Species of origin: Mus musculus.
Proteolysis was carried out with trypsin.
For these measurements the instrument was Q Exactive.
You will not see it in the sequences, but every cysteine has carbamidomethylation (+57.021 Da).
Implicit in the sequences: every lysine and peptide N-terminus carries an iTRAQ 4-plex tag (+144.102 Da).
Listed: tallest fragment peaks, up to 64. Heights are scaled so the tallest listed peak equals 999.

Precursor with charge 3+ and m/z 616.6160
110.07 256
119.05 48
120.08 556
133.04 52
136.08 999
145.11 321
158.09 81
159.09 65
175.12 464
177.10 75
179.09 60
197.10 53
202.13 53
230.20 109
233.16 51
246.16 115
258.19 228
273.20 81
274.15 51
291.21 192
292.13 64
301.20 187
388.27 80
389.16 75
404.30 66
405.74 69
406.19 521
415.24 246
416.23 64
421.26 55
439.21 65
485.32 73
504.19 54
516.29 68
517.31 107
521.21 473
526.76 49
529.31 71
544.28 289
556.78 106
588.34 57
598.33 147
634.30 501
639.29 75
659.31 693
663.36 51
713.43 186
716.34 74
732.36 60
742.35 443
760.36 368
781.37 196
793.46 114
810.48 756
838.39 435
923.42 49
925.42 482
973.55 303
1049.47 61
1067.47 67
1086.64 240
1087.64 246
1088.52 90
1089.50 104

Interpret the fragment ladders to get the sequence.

Precursor: m/z 616.6160; charge: 3+; neutral mass: 1846.826 Da.

The y ladder begins at 19.018 (water plus a proton) and is read from the C-terminus:
y1 175.12: +156.10 = R
y2 246.16: +71.04 = A
y3 406.19: +160.03 = C(+57.02)
y4 521.21: +115.02 = D
y5 634.30: +113.09 = L/I
y6 781.37: +147.07 = F
y7 838.39: +57.02 = G
y8 925.42: +87.03 = S
Step from the last y ion to MH+: 922.41 = a gap (residues unknown)

b ions read from the N-terminal end; the starting point is a proton (1.007):
b1 202.13: +201.12 = G with the terminal +144.10
b2 301.20: +99.07 = V
b3 415.24: +114.04 = N
b4 544.28: +129.04 = E
b5 659.31: +115.03 = D
b6 760.36: +101.05 = T
b7 923.42: +163.06 = Y
b9 1067.47: +144.05 = maybe G + S; order not shown

Assigned peptide GVNEDTYSGFLDCAR, theoretical mass 1846.828 Da. Caveat: nothing in these steps tells L from I.

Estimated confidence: 0.99
Ion assignments: 136.08 -> Imm-Y; 659.31 -> b5; 120.08 -> Imm-F; 406.19 -> y3; 634.30 -> y5; 925.42 -> y8; 521.21 -> y4; 175.12 -> y1; 742.35 -> b6-H2O; 838.39 -> y7; 760.36 -> b6; 145.11 -> intact tag; 544.28 -> b4; 415.24 -> b3; 781.37 -> y6; 301.20 -> b2; 246.16 -> y2; 273.20 -> a2; 158.09 -> y1-NH3; 389.16 -> y3-NH3; 516.29 -> a4; 1067.47 -> b9; 292.13 -> int(SGF); 1049.47 -> b9-H2O; 732.36 -> a6; 504.19 -> y4-NH3; 202.13 -> b1; 133.04 -> Imm-C(cam); 923.42 -> b7